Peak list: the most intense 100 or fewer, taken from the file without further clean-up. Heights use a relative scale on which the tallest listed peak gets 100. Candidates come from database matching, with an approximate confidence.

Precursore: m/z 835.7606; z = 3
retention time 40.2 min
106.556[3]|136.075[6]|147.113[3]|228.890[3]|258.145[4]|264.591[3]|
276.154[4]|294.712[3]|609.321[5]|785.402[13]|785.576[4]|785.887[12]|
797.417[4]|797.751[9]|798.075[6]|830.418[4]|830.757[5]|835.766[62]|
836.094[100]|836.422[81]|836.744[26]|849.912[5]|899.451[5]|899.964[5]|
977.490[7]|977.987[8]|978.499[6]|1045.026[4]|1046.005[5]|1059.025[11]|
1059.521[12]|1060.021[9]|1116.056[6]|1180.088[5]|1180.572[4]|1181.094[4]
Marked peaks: 147.113 y1, 276.154 y2, 609.321 y5, 797.417 y20³⁺, 849.912 b14²⁺, 899.451 b15²⁺, 977.490 b17²⁺, 1059.025 b18²⁺, 1180.088 b20²⁺, 258.145 y2-H2O, 835.766 precursor³⁺, 136.075 Imm-Y, 797.751 y20³⁺+i, 836.094 precursor³⁺+i, 836.422 precursor³⁺+2i, 977.987 b17²⁺+i, 1059.521 b18²⁺+i, 1060.021 b18²⁺+2i
Proposed sequence: DRDTMEQVRLPIDEVVGYIEK
Probability: 0.90
Modified residues: none
Calculated monoisotopic mass: 2504.2581 Da
Matched intensity: 75%
Backbone bonds with an ion: 8 of 20
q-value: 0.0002
From protein: Glycine--tRNA ligase (glyQS, A0A4P9CCK3)
Residues: 437-457
Order taken from the database: R2-E14

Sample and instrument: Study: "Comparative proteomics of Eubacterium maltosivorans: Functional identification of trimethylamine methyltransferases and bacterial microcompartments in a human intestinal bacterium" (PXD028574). The sample comes from Eubacterium maltosivorans. The peptides come from proteins digested with trypsin. Fragmentation was carried out by HCD, with Orbitrap Exploris 480 as the instrument.